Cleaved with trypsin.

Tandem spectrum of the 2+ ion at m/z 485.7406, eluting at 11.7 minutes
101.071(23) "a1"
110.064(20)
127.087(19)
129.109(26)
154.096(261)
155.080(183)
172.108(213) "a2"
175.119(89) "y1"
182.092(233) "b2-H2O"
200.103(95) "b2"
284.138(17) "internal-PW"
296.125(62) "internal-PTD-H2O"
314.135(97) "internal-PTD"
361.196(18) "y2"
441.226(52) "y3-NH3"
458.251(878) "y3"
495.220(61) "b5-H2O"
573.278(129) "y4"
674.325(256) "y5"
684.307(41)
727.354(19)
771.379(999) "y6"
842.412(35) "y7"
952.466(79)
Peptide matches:
1. QAPTDPWR - 99%
Modified residues: none
Mass error: -0.2 ppm
Matched intensity: 83%
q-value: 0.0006
Observed mass: 969.467 Da